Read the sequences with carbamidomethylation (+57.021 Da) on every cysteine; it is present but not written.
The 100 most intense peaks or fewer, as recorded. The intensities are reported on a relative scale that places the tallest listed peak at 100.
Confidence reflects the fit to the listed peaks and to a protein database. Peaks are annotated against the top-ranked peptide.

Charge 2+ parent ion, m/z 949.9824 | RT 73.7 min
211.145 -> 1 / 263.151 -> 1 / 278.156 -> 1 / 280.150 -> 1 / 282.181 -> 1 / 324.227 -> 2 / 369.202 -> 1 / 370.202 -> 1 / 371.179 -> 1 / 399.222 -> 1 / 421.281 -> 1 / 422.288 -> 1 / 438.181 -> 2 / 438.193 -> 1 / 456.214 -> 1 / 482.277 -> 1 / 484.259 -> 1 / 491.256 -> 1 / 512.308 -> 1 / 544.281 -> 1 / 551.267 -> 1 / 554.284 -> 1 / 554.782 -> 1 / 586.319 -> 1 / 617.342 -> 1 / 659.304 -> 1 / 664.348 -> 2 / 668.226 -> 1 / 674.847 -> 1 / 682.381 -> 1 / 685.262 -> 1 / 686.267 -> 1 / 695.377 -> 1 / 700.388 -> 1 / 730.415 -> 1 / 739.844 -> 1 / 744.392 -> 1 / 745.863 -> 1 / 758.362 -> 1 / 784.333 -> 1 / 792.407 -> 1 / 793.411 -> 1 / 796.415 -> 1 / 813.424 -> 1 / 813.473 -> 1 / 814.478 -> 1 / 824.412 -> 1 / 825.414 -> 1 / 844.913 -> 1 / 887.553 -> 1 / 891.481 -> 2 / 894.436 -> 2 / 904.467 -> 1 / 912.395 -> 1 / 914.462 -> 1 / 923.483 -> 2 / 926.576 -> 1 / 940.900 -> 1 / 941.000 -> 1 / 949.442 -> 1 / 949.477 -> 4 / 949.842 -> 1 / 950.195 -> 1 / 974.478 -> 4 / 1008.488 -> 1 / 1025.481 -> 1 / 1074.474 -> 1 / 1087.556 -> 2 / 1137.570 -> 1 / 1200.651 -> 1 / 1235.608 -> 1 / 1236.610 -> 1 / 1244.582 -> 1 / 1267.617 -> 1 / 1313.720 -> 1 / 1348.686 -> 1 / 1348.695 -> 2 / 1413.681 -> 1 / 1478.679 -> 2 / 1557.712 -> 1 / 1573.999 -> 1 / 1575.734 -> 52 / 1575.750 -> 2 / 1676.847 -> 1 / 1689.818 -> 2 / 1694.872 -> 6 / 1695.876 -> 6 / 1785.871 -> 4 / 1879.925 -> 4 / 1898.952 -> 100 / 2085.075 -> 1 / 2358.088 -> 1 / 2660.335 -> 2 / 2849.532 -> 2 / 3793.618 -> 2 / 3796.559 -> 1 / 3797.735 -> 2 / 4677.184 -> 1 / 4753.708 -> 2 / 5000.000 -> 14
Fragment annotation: 278.156 [y_2 +MK]; 438.181 [y_3 +C]; 551.267 [y_4 +L]; 664.348 [y_5 +L]; 792.407 [y_6 +Q]; 891.481 [y_7 +V]; 1478.679 [y_12]; 739.844 [y_12^2]; 1575.734 [y_13 +P]; 844.913 [y_14^2 +I]; 1785.871 [y_15 +P]; 211.145 [b_2 +IP]; 324.227 [b_3 +I]; 421.281 [b_4 +P]; 1008.488 [b_9]; 1235.608 [b_11 +VQ]; 1348.695 [b_12 +L]; 1557.712 [y_13-H2O]; 1898.952 [parent]; 685.262 [internal PPNTCD]; 422.288 [b_4 M+1]; 686.267 [internal PPNTCD M+1]; 793.411 [y_6 M+1]; 1236.610 [b_11 M+1]
Candidate peptides:
1) IPIPPNTCDVQLLCMK	99%
PTMs: only the fixed ones
Elemental formula: C82H139N21O24S3
Calculated monoisotopic mass: 1897.9464 Da
Precursor error: +2.0 ppm
Backbone bonds with an ion: 10 of 15
Observed mass: 1897.950 Da
Order not fixed by the main ion series: P5-D9, M15-K16

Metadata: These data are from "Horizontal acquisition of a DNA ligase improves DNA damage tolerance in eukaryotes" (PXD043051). Organism of origin: Adineta vaga. Sample details: material: whole animal soluble protein extract. Digestion protease: trypsin. The instrument in this experiment was timsTOF Pro.